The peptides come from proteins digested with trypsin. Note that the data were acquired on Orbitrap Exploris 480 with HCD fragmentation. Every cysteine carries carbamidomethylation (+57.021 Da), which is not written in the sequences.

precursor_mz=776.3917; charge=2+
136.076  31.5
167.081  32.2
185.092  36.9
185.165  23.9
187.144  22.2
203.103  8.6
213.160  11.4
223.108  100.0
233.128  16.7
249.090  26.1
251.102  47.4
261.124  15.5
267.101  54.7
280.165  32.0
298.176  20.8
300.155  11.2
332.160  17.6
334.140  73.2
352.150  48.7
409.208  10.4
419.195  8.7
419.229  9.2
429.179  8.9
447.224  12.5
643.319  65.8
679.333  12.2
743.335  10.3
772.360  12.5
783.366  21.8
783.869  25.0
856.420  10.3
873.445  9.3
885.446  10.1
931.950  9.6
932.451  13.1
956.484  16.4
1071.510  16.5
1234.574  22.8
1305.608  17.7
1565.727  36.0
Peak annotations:
267.101: y2 +M(+15.99)T
679.333: y6
213.160: b2 +VI
873.445: b8
203.103: y2-CH4SO
249.090: y2-H2O
419.195: y4-H2O
743.335: b7-NH3
856.420: b8-NH3
185.165: a2
Sequence: VINDNFGIIEGLM(+15.99)T (low, 60%)
Measured neutral mass: 1550.769 Da